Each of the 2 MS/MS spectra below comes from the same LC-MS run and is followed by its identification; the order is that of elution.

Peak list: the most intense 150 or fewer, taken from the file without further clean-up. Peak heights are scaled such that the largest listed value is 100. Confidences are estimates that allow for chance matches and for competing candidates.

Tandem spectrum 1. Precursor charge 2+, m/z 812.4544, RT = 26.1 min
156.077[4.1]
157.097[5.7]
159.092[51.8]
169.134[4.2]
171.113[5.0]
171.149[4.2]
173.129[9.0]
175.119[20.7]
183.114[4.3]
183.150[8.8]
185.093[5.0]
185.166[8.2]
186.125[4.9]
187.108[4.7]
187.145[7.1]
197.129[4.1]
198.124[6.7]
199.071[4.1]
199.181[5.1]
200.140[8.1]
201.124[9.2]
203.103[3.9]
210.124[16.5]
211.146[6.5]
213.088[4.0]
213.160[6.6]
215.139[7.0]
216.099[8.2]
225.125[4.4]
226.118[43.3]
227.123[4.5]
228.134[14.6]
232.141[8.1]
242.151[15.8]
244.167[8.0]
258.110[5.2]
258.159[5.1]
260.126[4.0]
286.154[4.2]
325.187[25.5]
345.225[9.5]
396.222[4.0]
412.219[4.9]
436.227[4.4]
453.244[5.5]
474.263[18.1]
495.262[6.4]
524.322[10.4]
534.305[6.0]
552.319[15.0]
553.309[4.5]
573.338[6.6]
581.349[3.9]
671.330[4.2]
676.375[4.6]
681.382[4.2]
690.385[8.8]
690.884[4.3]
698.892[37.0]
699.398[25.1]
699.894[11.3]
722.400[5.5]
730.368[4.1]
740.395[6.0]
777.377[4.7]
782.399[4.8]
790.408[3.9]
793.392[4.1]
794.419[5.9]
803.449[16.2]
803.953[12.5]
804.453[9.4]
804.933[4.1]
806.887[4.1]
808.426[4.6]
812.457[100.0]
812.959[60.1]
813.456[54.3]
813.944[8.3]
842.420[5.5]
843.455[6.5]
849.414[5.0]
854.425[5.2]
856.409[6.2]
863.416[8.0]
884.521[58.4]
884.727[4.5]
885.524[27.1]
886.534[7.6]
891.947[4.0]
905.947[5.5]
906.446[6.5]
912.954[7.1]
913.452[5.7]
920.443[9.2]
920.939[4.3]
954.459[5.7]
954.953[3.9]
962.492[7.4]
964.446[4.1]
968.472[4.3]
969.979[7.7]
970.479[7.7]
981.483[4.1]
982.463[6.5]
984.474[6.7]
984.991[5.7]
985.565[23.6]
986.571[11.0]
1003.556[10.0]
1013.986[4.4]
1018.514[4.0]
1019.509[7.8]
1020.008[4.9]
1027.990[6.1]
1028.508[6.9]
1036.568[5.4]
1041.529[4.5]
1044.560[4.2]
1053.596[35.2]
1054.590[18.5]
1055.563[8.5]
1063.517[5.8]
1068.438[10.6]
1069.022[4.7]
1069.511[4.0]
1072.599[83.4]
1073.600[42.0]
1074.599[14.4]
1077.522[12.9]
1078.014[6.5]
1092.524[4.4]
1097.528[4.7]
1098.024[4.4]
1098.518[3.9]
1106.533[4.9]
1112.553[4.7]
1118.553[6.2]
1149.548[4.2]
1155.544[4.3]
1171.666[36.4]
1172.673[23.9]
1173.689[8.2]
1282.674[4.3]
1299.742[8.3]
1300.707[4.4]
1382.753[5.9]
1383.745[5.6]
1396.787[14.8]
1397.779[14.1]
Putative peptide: (+27.99)-KAPQVSTPTLVEIGR
How sure: fairly high
Mods: formylation on the N-terminus
Molecular formula: C71H122N20O23
Precursor error: -3.0 ppm
Explained peaks: 157.097 [b1]; 171.113 [internal IG]; 175.119 [y1]; 185.166 [internal LV-CO]; 187.108 [internal VS]; 187.145 [internal TL-CO]; 197.129 [internal TL-H2O]; 198.124 [internal PQ-CO]; 200.140 [a2]; 210.124 [b2-H2O]; 213.160 [internal LV]; 215.139 [internal TL]; 226.118 [internal PQ]; 227.123 [internal PQ isotope]; 228.134 [b2]; 232.141 [y2]; 325.187 [b3]; 345.225 [y3]; 396.222 [internal APQV]; 412.219 [internal PQVS]; 453.244 [b4]; 474.263 [y4]; 524.322 [a5]; 534.305 [b5-H2O]; 552.319 [b5]; 573.338 [y5]; 690.385 [y13-NH3^2]; 690.884 [y13-NH3^2 isotope]; 698.892 [y13^2]; 699.398 [y13^2 isotope]; 699.894 [y13^2 2nd isotope]; 740.395 [b7]; 803.449 [prec-H2O^2]; 803.953 [prec-H2O^2 isotope]; 804.453 [prec-H2O^2 2nd isotope]; 812.457 [prec^2]; 812.959 [prec^2 isotope]; 813.456 [prec^2 2nd isotope]; 884.521 [y8]; 885.524 [y8 isotope]; 886.534 [y8 2nd isotope]; 985.565 [y9]; 986.571 [y9 isotope]; 1055.563 [y10-NH3]; 1072.599 [y10]; 1073.600 [y10 isotope]; 1074.599 [y10 2nd isotope]; 1171.666 [y11]; 1172.673 [y11 isotope]; 1299.742 [y12]; 1396.787 [y13]; 1397.779 [y13 isotope]

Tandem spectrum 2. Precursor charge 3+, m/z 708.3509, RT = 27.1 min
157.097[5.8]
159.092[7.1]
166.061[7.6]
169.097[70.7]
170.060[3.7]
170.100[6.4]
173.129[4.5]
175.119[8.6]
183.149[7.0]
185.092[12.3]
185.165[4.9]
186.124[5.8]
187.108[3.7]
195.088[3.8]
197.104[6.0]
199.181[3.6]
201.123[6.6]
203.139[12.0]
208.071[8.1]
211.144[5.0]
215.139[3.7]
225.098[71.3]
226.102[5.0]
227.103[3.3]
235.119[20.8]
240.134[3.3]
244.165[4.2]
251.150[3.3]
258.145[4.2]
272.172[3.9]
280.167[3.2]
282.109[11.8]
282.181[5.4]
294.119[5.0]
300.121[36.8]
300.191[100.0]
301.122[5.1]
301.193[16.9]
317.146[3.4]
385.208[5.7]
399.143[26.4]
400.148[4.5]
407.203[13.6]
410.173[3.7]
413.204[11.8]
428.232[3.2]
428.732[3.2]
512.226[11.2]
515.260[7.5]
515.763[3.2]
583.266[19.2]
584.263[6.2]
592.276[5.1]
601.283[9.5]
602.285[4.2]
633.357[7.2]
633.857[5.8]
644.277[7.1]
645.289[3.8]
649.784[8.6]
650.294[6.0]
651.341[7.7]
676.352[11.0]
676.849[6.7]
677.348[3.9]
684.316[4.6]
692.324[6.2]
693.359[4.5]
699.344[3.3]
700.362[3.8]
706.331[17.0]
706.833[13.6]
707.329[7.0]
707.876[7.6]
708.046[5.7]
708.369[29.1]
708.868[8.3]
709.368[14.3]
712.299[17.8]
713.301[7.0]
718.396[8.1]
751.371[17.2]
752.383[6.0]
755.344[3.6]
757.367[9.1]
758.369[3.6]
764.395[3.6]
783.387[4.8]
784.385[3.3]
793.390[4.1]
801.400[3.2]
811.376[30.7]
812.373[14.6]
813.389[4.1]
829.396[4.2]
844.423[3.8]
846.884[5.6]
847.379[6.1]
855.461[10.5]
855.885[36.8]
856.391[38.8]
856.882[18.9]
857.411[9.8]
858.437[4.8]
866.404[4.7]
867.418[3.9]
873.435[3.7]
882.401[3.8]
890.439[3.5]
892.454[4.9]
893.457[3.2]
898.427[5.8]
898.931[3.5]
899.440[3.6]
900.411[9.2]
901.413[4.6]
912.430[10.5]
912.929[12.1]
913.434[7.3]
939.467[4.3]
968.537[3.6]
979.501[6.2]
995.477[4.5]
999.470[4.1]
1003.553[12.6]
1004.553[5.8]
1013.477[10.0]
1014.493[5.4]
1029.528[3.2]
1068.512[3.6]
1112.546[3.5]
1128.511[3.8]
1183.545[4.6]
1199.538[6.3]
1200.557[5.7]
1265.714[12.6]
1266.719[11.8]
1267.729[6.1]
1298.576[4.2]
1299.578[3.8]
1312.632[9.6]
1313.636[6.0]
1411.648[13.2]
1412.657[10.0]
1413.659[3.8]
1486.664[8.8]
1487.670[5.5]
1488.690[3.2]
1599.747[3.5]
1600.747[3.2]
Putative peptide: SHC(+71.04)IAEVKEDDLPSDLPAL
How sure: high
Mods: propionamide on C3
Molecular formula: C91H147N23O33S
Precursor error: +2.7 ppm
Explained peaks: 157.097 [internal PS-CO]; 169.097 [internal PA]; 170.100 [internal PA isotope]; 183.149 [internal LP-CO]; 185.092 [internal PS]; 197.104 [a2]; 203.139 [y2]; 211.144 [internal LP]; 225.098 [b2]; 226.102 [b2 isotope]; 240.134 [internal KE-H2O]; 258.145 [internal KE]; 282.109 [internal PSD-H2O]; 282.181 [y3-H2O]; 300.121 [internal PSD]; 300.191 [y3]; 301.122 [internal PSD isotope]; 301.193 [y3 isotope]; 399.143 [b3]; 400.148 [b3 isotope]; 413.204 [internal DLPS]; 512.226 [b4]; 583.266 [b5]; 592.276 [b10^2]; 649.784 [b11^2]; 684.316 [a6]; 706.331 [b12^2]; 706.833 [b12^2 isotope]; 707.329 [b12^2 2nd isotope]; 712.299 [b6]; 713.301 [b6 isotope]; 811.376 [b7]; 812.373 [b7 isotope]; 846.884 [b15-H2O^2]; 847.379 [b15-H2O^2 isotope]; 855.885 [b15^2]; 856.391 [b15^2 isotope]; 912.430 [b16^2]; 912.929 [b16^2 isotope]; 913.434 [b16^2 2nd isotope]; 939.467 [b8]; 1068.512 [b9]; 1183.545 [b10]; 1298.576 [b11]; 1299.578 [b11 isotope]; 1411.648 [b12]; 1412.657 [b12 isotope]; 1413.659 [b12 2nd isotope]

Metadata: Enzyme used for proteolysis: trypsin. Fragmentation by HCD; spectra measured on Orbitrap Exploris 240.